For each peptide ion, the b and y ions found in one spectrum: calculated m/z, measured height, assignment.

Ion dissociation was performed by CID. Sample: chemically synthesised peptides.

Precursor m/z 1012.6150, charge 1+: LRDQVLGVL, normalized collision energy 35
385.219	22	b3
513.278	7	b4
612.346	7	b5
725.430	9	b6
782.452	14	b7
881.520	31	b8
899.531	100	y8

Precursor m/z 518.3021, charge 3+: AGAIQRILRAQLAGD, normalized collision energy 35
191.066	15	y2
262.103	4	y3
355.719	1	b7²⁺
375.187	4	y4
412.261	2	b8²⁺
490.312	5	b9²⁺
556.830	2	y10²⁺
589.859	13	b11²⁺
620.860	7	y11²⁺
646.401	32	b12²⁺
677.402	6	y12²⁺
681.920	100	b13²⁺
710.431	76	b7
712.920	5	y13²⁺
730.384	1	y7
741.431	4	y14²⁺

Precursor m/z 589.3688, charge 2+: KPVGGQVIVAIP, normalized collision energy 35
475.295	19	b10²⁺
531.837	100	b11²⁺
878.546	2	b9
949.583	10	b10
1062.667	20	b11

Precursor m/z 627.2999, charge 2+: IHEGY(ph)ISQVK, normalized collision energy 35
246.181	3	y2
251.150	48	b2
374.240	2	y3
380.193	29	b3
437.214	2	b4
461.272	6	y4
504.713	1	b8²⁺
554.247	2	b9²⁺
570.758	100	y9²⁺
574.356	8	y5
680.244	7	b5
793.328	7	b6
817.386	4	y6
874.407	57	y7
880.360	1	b7
1003.450	38	y8
1008.419	8	b8
1107.487	13	b9

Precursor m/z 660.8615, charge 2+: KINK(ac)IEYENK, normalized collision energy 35
242.186	10	b2
261.156	39	y2
341.656	9	y5²⁺
356.229	9	b3
384.734	2	b6²⁺
390.198	13	y3
398.198	18	y6²⁺
466.266	1	b7²⁺
483.251	4	y7²⁺
526.335	25	b4
540.272	5	y8²⁺
553.262	72	y4
587.809	8	b9²⁺
596.814	25	y9²⁺
639.419	50	b5
682.304	37	y5
768.461	66	b6
795.388	45	y6
931.525	42	b7
965.494	17	y7
1060.567	100	b8
1079.537	80	y8
1174.610	37	b9
1192.621	71	y9